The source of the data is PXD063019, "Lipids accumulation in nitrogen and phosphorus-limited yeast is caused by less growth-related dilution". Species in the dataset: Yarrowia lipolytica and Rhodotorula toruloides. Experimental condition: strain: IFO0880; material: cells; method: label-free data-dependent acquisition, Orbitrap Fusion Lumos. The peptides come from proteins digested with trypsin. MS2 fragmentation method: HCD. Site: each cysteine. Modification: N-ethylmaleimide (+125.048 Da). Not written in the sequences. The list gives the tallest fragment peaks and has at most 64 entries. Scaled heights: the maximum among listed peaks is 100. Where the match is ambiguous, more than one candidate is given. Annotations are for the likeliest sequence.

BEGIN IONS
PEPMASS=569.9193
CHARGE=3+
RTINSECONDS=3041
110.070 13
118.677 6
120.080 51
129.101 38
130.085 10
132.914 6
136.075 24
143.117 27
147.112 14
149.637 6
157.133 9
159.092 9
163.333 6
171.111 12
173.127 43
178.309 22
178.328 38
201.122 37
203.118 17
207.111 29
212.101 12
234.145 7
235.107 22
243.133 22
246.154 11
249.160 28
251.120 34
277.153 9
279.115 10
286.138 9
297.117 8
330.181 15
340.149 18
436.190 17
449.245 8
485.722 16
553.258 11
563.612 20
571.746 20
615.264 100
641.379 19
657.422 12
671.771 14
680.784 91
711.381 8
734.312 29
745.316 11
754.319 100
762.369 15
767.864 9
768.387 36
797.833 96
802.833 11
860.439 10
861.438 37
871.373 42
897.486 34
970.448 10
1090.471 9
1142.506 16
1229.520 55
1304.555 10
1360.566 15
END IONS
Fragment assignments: 754.319: y13 2+, 615.264: y11 2+, 797.833: y14 2+, 680.784: b12 2+, 1229.520: y11, 120.080: imm. F, 173.127: a2, 871.373: y7, 129.101: y1-H2O, 201.122: b2, 251.120: int. FM-CO, 734.312: y6, 207.111: int. SF-CO, 235.107: int. SF, 571.746: y10 2+, 436.190: y7 2+, 485.722: y8 2+, 1360.566: b12, 330.181: b3-H2O, 147.112: y1, 110.070: imm. H, 745.316: y13-H2O 2+, 279.115: int. FM, 130.085: y1-NH3, 970.448: y8, 234.145: y2
Proposed sequence: ISFMSGDVHCSANSK
Confidence: very strong, 99%
Modifications: only the fixed ones
Molecular formula: C71H110N20O25S2
Mass error: -1.9 ppm
Explained intensity: 62%
Cleavages seen: 10 of 14
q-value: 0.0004
Precursor neutral mass: 1706.736 Da
Stretches of unproven order: F3-M4, G6-D7, C10-A12